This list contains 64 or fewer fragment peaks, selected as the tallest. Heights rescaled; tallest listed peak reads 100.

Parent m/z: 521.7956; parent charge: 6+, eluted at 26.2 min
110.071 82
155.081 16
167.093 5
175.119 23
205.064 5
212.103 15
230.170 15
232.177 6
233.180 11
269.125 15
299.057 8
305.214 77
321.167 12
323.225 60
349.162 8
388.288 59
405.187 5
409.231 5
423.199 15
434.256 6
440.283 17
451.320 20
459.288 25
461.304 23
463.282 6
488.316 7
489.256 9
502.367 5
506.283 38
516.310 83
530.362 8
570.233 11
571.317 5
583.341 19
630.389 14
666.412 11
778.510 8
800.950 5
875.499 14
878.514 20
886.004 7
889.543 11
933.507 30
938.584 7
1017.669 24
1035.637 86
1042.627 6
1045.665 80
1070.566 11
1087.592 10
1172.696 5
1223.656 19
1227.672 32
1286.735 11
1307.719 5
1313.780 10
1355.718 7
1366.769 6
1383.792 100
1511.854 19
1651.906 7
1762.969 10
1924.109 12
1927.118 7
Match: [TMTpro]-PGGPK[TMTpro]PGGGP[Oxidation]GMGAPGGHPK[TMTpro]PPHR - moderate or [TMTpro]-PGGPK[TMTpro]PGGGPGM[Oxidation]GAPGGHPK[TMTpro]PPHR - very low or [TMTpro]-PGGPK[TMTpro]P[Oxidation]GGGPGMGAPGGHPK[TMTpro]PPHR - very low
Protein match: Splicing factor proline and glutamine rich (Sfpq, A0ABZ3NND6)
Measured neutral mass: 3124.730 Da
Peak annotations (first sequence): y10 1383.79, y6 1035.64, b3 516.31, Imm-H 110.07, b5 1045.67, tag ion 305.21, y4 506.28, b2 459.29, a5 1017.67, y1 175.12, int(PGGHPK[TMTpro]) 878.51, y12 1511.85, int(GP) 155.08, int(GGP) 212.10, int(PGGG) 269.13, y9 1286.74, b9 1313.78, y4-NH3 489.26, int(PK[TMTpro]) 530.36, int(PGGH) 349.16, a3 488.32, y5 938.58, y10-NH3 1366.77, y3 409.23, int(PK[TMTpro]-CO) 502.37, y7 1172.70

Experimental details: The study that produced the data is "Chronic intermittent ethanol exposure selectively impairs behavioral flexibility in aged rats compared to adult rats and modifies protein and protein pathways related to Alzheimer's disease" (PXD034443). The biological source of the sample is Rattus norvegicus. Experimental condition: material: hippocampus; time: aged (70 weeks old at start); tmt mix: ethanol gavage and water gavage rats; fraction: 16. Digested with trypsin. MS/MS acquired on Q Exactive HF.